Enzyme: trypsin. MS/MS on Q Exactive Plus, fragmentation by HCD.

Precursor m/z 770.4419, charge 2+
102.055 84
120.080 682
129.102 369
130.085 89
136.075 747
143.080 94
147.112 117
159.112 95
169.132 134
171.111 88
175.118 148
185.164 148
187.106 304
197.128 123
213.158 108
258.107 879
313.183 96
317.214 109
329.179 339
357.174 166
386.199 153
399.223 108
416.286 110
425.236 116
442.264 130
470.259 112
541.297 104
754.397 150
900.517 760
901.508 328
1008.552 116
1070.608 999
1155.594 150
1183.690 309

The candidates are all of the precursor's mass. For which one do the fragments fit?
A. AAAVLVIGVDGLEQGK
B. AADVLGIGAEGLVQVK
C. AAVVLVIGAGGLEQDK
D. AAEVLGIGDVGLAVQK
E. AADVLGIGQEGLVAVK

Answer: E, AADVLGIGQEGLVAVK. Matches among the b and y ions: 3 for A, 8 for B, 2 for C, 3 for D and 10 for E.

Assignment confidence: confident
Fragment matches:
102.055 → imm E
129.102 → y1-H2O
130.085 → y1-NH3
143.080 → b2
147.112 → y1
171.111 → int. LG
185.164 → int. VL-CO
213.158 → int. VL
258.107 → b3
317.214 → y3
329.179 → a4
357.174 → b4
399.223 → int. ADVL
416.286 → y4
442.264 → a5
470.259 → b5
900.517 → y9
1070.608 → y11
1183.690 → y12